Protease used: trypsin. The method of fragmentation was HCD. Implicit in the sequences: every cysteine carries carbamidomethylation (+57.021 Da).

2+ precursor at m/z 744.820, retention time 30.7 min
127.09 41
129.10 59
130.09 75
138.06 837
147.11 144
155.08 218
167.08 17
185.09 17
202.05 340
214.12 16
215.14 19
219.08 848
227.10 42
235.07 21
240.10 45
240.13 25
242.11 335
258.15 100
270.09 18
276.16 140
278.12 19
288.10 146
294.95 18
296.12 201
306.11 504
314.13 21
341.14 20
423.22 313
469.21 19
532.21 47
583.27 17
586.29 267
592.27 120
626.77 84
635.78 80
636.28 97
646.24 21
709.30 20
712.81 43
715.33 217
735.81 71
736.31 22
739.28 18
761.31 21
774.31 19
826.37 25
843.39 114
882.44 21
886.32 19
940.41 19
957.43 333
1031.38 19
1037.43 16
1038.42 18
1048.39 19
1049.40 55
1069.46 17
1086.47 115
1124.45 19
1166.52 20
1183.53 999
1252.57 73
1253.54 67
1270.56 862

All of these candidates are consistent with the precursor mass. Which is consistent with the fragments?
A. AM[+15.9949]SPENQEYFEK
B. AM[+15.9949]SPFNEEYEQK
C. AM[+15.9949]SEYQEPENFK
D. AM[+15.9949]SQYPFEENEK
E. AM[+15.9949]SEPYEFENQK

AM[+15.9949]SPENQEYFEK, candidate A.

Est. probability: 99%
Fragment ions: 1183.53 -> y9, 1270.56 -> y10, 219.08 -> b2, 306.11 -> b3, 242.11 -> b3-CH4SO, 957.43 -> y7, 423.22 -> y3, 586.29 -> y4, 155.08 -> b2-CH4SO, 715.33 -> y5, 296.12 -> int SPE-H2O, 288.10 -> b3-H2O, 147.11 -> y1, 276.16 -> y2, 592.27 -> y9²⁺, 1086.47 -> y8, 843.39 -> y6, 258.15 -> y2-H2O, 636.28 -> y10²⁺ iso1, 626.77 -> y10-H2O²⁺, 635.78 -> y10²⁺, 130.09 -> y1-NH3, 735.81 -> precursor-H2O²⁺, 1253.54 -> y10-NH3, 129.10 -> y1-H2O, 532.21 -> b5, 227.10 -> int PE, 826.37 -> y6-NH3, 736.31 -> precursor-NH3²⁺, 646.24 -> b6, 235.07 -> int M[+15.9949]S, 761.31 -> int PENQEY, 314.13 -> int SPE, 709.30 -> y11²⁺, 341.14 -> int PEN, 278.12 -> a3, 774.31 -> b7, 940.41 -> y7-NH3, 886.32 -> b8-NH3, 469.21 -> int PENQ, 167.08 -> int SP-H2O, 185.09 -> int SP, 1069.46 -> y8-NH3, 583.27 -> y9-H2O²⁺